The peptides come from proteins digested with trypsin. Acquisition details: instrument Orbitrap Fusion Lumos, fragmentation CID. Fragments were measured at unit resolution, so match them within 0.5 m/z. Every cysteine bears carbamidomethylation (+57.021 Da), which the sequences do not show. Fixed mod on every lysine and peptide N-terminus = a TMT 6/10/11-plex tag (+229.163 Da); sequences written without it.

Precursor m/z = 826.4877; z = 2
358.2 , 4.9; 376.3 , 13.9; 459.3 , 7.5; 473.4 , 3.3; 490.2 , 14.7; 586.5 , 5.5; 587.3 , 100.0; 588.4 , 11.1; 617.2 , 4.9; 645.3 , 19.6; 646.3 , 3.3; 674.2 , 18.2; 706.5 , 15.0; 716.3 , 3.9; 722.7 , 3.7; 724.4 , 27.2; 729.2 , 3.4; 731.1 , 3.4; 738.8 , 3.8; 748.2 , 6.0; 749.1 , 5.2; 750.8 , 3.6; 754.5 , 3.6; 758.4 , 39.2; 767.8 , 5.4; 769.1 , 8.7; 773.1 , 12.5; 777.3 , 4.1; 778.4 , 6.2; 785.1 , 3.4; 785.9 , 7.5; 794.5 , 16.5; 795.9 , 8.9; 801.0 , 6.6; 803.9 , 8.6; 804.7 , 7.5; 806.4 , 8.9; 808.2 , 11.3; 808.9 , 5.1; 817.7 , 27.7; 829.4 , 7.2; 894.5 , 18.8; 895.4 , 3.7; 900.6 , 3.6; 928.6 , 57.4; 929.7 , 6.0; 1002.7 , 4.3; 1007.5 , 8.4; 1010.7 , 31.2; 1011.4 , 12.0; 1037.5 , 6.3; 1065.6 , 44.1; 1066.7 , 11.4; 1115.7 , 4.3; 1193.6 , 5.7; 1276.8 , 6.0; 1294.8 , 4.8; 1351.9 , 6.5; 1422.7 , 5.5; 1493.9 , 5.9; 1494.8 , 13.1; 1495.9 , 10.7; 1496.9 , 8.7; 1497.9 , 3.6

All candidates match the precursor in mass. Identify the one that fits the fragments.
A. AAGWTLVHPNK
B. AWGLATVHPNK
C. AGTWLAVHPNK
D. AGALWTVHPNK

Answer: C

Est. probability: 99%
Explained peaks: 587.3 = y3, 928.6 = b7, 1065.6 = b8, 758.4 = b5, 817.7 = parent-H2O^2+, 724.4 = y4, 645.3 = b4, 894.5 = y6, 490.2 = y2, 376.3 = y1, 1066.7 = b8 13C, 588.4 = y3 13C, 806.4 = y5-NH3, 1007.5 = y7, 459.3 = b3, 829.4 = b6, 929.7 = b7 13C, 1193.6 = y8, 1294.8 = y9, 895.4 = y6 13C, 900.6 = a7, 646.3 = b4 13C